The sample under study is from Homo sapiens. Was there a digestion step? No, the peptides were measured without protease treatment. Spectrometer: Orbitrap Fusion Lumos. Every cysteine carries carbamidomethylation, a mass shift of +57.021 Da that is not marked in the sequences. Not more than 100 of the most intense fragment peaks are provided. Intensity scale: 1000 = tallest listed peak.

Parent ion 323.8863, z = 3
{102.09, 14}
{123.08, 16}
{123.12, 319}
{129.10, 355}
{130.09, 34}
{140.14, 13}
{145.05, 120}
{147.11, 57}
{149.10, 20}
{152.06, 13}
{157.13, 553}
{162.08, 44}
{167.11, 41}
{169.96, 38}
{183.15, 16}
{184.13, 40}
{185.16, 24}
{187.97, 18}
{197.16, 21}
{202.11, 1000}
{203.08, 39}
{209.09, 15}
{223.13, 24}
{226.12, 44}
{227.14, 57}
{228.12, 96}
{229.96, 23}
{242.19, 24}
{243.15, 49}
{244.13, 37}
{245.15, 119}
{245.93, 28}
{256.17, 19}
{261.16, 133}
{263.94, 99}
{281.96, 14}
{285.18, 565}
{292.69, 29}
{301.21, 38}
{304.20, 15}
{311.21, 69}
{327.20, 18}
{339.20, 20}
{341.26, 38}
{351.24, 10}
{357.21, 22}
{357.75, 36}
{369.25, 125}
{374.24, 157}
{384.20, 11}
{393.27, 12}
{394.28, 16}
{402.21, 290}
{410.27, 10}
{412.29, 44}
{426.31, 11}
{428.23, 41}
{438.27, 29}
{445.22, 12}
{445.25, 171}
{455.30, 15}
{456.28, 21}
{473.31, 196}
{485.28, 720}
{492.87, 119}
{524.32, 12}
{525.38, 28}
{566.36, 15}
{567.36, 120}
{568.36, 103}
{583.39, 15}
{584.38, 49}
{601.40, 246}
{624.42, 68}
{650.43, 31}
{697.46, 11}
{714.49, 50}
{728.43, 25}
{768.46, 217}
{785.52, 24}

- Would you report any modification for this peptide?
  The answer is no.

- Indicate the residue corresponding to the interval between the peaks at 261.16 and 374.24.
  The residue mass of leucine or isoleucine (L/I) is 113.08, which matches the gap of 113.08.

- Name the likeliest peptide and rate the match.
  1. ALAIKVLNK (99%)

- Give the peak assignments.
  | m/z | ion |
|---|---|
| 147.11 | y1 +K |
| 261.16 | y2 +N |
| 374.24 | y3 +L |
| 473.31 | y4 +V |
| 601.40 | y5 +K |
| 301.21 | y5++ |
| 714.49 | y6 +I |
| 357.75 | y6++ |
| 785.52 | y7 +A |
| 393.27 | y7++ |
| 256.17 | b3 +ALA |
| 369.25 | b4 +I |
| 129.10 | y1-H2O |
| 130.09 | y1-NH3 |
| 244.13 | y2-NH3 |
| 357.21 | y3-NH3 |
| 455.30 | y4-H2O |
| 456.28 | y4-NH3 |
| 584.38 | y5-NH3 |
| 292.69 | y5-NH3++ |
| 697.46 | y6-NH3 |
| 351.24 | b4-H2O |
| 157.13 | a2 |
| 341.26 | a4 |
| 327.20 | internal VLN |
| 412.29 | internal AIKV |
| 426.31 | internal LAIK |

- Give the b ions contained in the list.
  b3 and b4.

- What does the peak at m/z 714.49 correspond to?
  Peak m/z 714.49 -> y6: the last 6 residues (IKVLNK), charge 1+.

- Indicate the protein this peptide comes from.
  Proteasome subunit alpha type-4 (PSMA4, P25789), residues 191 to 199.